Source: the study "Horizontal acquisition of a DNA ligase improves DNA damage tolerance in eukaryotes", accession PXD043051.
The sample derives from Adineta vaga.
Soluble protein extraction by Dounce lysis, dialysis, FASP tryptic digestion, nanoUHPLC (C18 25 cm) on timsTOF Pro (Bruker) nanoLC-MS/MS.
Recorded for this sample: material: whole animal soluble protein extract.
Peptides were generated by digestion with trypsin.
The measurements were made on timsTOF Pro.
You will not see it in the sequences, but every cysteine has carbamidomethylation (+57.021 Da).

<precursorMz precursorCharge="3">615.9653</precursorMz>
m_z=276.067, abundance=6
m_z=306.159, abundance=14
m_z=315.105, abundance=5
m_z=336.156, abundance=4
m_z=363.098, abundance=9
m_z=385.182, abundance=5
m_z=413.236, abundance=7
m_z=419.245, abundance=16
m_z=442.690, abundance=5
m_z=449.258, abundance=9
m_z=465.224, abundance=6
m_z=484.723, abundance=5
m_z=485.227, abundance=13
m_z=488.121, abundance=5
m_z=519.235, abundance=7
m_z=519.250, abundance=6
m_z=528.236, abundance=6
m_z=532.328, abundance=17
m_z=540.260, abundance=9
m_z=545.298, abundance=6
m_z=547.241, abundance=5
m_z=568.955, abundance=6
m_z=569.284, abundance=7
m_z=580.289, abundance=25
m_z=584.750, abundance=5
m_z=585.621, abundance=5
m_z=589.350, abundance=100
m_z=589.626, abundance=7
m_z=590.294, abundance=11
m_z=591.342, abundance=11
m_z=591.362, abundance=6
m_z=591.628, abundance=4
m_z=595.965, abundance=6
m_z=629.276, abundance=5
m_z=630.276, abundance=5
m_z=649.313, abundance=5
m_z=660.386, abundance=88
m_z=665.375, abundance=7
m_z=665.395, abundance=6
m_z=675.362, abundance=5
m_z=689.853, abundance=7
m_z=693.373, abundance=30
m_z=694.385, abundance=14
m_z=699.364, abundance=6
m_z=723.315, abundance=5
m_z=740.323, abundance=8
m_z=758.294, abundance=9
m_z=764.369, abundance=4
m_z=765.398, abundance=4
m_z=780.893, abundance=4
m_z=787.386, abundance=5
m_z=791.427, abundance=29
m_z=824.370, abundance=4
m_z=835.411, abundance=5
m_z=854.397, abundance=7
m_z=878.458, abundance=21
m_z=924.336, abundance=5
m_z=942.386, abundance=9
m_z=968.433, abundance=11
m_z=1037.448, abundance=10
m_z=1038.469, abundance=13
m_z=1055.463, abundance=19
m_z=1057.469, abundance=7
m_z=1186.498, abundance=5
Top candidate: IPHTMICDSMAGLLMR
How sure: secure, 99%
Monoisotopic mass: 1844.8769 Da | Precursor error: -1.6 ppm | Intensity explained: 61% | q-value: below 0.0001 | Neutral mass: 1844.874 Da | Order not fixed by the main ion series: I1-M5, C7-D8, M15-R16
What each peak is:
589.350: y5
660.386: y6
693.373: b6
791.427: y7
580.289: b5
878.458: y8
1055.463: b9
532.328: y4
419.245: y3
306.159: y2
968.433: b8
1037.448: b9-H2O
363.098: internal-CDS
740.323: internal-PHTMIC
519.235: b9-H2O(2+)
276.067: internal-CD
528.236: b9(2+)
675.362: b6-H2O
484.723: b8(2+)
1186.498: b10
584.750: b10-H2O(2+)
629.276: b11(2+)